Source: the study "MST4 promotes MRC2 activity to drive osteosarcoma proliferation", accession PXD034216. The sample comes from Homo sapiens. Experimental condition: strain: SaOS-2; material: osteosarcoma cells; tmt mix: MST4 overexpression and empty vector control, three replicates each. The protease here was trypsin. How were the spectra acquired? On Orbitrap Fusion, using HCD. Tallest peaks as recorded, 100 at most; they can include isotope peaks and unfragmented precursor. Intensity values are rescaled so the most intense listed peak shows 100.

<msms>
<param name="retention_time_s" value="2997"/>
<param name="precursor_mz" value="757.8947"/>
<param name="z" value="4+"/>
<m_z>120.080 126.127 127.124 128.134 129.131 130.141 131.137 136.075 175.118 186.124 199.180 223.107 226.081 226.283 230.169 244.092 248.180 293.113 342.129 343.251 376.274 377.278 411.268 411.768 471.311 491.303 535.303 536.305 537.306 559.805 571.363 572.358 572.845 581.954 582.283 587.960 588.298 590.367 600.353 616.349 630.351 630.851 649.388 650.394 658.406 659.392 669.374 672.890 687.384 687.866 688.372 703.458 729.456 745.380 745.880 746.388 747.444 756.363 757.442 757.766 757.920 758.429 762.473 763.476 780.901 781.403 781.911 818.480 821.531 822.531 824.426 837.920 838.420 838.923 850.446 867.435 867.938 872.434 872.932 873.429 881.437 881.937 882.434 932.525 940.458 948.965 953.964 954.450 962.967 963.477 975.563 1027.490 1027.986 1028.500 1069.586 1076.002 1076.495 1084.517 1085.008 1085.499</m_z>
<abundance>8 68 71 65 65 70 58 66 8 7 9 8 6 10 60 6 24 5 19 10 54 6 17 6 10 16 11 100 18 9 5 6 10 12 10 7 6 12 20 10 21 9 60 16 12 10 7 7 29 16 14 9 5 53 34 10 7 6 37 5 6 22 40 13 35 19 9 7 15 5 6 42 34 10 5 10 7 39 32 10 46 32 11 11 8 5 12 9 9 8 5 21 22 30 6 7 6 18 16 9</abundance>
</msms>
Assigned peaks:
y1 +K[TMT6plex]	376.274
y2 +C[Carbamidomethyl]	536.305
y3 +I	649.388
y4 +L	762.473
b3 +[TMT6plex]-FSK[TMT6plex]	821.531
b3(2+)	411.268
b6(2+) +PPE	572.845
b7(2+) +D	630.351
b8(2+) +D	687.866
b9(2+) +D	745.380
b10(2+) +A	780.901
b11(2+) +N	837.920
b12(2+) +S	881.437
b13(2+) +Y	962.967
b14(2+) +E	1027.490
b15(2+) +N	1084.517
b12-H2O(2+)	872.434
b13-H2O(2+)	953.964
b13-NH3(2+)	954.450
b15-NH3(2+)	1076.002
EN-H2O internal	226.081
EN internal	244.092
YE internal	293.113
PED internal	342.129
imm F	120.080
imm Y	136.075
cleaved tag	230.169
tag reporter	126.127
tag reporter	127.124
tag reporter	128.134
tag reporter	129.131
tag reporter	130.141
tag reporter	131.137
y1 13C	377.278
b3(2+) 13C	411.768
y2 13C	537.306
b7(2+) 13C	630.851
y3 13C	650.394
b8(2+) 13C	688.372
b9(2+) 13C	745.880
b9(2+) 13C2	746.388
y4 13C	763.476
b10(2+) 13C	781.403
b10(2+) 13C2	781.911
b3 13C	822.531
b11(2+) 13C	838.420
b11(2+) 13C2	838.923
b12-H2O(2+) 13C	872.932
b12-H2O(2+) 13C2	873.429
b12(2+) 13C	881.937
b12(2+) 13C2	882.434
b13(2+) 13C	963.477
b14(2+) 13C	1027.986
b15-NH3(2+) 13C	1076.495
Shortlist:
#1 [TMT6plex]-FSK[TMT6plex]PPEDDDANSYENVLIC[Carbamidomethyl]K[TMT6plex]	0.99
Modifications: a TMT 6/10/11-plex tag on the N-terminus, a TMT 6/10/11-plex tag on K3, carbamidomethylation on C19 and a TMT 6/10/11-plex tag on K20; Calculated monoisotopic mass: 3027.5468 Da; Error: +1.0 ppm; Intensity explained: 75%; Bond coverage: 15 of 19; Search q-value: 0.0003; Organism: Homo sapiens; Precursor neutral mass: 3027.550 Da; Order taken from the database: F1-K3, P4-E6